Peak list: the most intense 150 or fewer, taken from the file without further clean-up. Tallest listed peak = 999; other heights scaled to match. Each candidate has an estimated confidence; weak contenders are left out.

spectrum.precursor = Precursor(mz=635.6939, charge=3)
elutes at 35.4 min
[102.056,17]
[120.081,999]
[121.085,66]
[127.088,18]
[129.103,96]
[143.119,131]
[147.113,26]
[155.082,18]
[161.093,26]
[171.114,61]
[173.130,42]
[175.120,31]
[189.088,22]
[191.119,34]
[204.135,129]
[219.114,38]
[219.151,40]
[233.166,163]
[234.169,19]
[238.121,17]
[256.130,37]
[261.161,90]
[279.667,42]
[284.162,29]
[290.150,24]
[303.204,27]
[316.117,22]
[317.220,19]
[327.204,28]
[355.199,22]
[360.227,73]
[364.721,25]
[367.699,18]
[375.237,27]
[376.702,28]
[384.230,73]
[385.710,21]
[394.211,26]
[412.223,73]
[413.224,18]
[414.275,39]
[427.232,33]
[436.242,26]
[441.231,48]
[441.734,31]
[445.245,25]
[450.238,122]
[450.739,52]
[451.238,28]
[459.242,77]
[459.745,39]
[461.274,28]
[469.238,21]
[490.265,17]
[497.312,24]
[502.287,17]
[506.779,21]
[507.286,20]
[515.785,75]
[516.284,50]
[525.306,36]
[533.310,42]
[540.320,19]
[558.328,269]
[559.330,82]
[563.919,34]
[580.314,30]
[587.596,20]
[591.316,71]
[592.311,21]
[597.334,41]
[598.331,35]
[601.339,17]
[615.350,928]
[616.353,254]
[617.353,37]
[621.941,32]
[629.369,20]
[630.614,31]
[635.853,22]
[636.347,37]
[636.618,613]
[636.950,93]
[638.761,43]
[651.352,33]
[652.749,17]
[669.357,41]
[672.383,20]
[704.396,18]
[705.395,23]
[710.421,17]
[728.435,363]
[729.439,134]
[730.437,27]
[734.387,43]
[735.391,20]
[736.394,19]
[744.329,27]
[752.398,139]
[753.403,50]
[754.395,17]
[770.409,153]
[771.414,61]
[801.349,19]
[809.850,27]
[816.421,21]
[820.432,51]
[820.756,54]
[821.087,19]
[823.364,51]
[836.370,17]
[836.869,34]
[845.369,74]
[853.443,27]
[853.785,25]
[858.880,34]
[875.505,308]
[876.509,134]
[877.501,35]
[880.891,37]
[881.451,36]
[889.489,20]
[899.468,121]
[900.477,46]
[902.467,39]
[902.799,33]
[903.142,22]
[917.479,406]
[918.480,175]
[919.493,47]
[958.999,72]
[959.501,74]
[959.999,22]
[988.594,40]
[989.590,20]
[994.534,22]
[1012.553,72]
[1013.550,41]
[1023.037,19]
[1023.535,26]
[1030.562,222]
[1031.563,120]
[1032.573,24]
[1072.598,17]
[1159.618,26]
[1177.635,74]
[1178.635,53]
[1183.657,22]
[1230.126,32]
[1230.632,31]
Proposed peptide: EGSKPVATFLFLGPTGVGK, probability 0.99
Chemical formula: C89H141N21O25; Calculated mass: 1904.0407 Da; Share of listed intensity explained: 70%; Bond coverage: 12 of 18; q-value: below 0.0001; Protein match: Clp protease ClpC (C3Y92_06035, A0A4P6HI48); Residues: 638-656; Residues the ladder does not order: E1-A7
Interpreted peaks: 147.11 -> y1, 204.14 -> y2, 303.20 -> y3, 360.23 -> y4, 461.27 -> y5, 558.33 -> y6, 279.67 -> y6++, 615.35 -> y7, 728.44 -> y8, 364.72 -> y8++, 875.51 -> y9, 988.59 -> y10, 669.36 -> b7, 770.41 -> b8, 385.71 -> b8++, 917.48 -> b9, 459.24 -> b9++, 1030.56 -> b10, 515.79 -> b10++, 1177.64 -> b11, 129.10 -> y1-H2O, 540.32 -> y6-H2O, 597.33 -> y7-H2O, 710.42 -> y8-H2O, 580.31 -> b6-H2O, 651.35 -> b7-H2O, 752.40 -> b8-H2O, 376.70 -> b8-H2O++, 899.47 -> b9-H2O, 450.24 -> b9-H2O++, 1012.55 -> b10-H2O, 506.78 -> b10-H2O++, 1159.62 -> b11-H2O, 102.06 -> a1, 889.49 -> a9, 127.09 -> internal GP-CO, 143.12 -> internal VA-CO, 155.08 -> internal GP, 171.11 -> internal VA, 233.17 -> internal FL-CO, 238.12 -> internal GPT-H2O, 256.13 -> internal GPT, 261.16 -> internal FL, 355.20 -> internal PTGV, 412.22 -> internal PTGVG, 516.28 -> internal PVATF, 629.37 -> internal PVATFL, 120.08 -> imm. F, 121.09 -> imm. F M+1, 234.17 -> internal FL-CO M+1, 413.22 -> internal PTGVG M+1, 450.74 -> b9-H2O++ M+1, 451.24 -> b9-H2O++ M+2, 459.75 -> b9++ M+1, 559.33 -> y6 M+1, 616.35 -> y7 M+1, 617.35 -> y7 M+2, 729.44 -> y8 M+1, 730.44 -> y8 M+2, 753.40 -> b8-H2O M+1, 771.41 -> b8 M+1, 876.51 -> y9 M+1, 900.48 -> b9-H2O M+1, 918.48 -> b9 M+1, 989.59 -> y10 M+1, 1013.55 -> b10-H2O M+1, 1031.56 -> b10 M+1, 1032.57 -> b10 M+2, 1178.64 -> b11 M+1

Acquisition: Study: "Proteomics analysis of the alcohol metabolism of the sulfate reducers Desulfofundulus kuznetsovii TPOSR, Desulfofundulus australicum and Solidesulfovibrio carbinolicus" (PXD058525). Label-free proteomics of sulfate-reducing bacteria grown on different alcohols as electron donors, with lactate as a non-alcohol control, to identify the alcohol dehydrogenases and aldehyde oxidoreductases used. Desulfofundulus kuznetsovii TPOSR was grown on methanol, ethanol, propanediols, butanol, pentanol and heptanol, with and without cobalt and vitamin B12. Desulfofundulus australicum and Solidesulfovibrio carbinolicus were grown on methanol, ethanol and lactate, in biological triplicates. Enzyme used for proteolysis: trypsin. Spectra were acquired by HCD fragmentation; the instrument was Orbitrap Exploris 480.